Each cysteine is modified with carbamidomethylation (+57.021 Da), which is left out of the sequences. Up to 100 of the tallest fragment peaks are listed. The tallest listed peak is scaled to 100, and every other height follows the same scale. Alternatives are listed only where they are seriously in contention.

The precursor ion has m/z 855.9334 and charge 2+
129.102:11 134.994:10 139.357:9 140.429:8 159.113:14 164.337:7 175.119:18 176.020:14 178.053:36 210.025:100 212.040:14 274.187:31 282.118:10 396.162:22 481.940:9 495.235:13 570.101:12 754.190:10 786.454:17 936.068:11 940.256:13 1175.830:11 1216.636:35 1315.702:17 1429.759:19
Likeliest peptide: SGHNVAEVMNLIGDVR, 0.90
Precursor error: +0.2 ppm | Cleavages seen: 6 of 15 | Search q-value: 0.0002 | Precursor neutral mass: 1709.852 Da | Order not shown by the fragments: S1-H3, A6-M9, N10-D14
What each peak is: y1+ = 175.119, y2+ = 274.187, b3+ = 282.118, b4+ = 396.162, b5+ = 495.235, y7+ = 786.454, y11+ = 1216.636, y12+ = 1315.702, y13+ = 1429.759

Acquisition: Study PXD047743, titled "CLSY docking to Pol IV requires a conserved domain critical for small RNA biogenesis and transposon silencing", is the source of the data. Taxonomy: Arabidopsis thaliana. Experimental condition: material: flowers, immunoprecipitated. Digestion was done with trypsin. Instrument of acquisition: Q Exactive.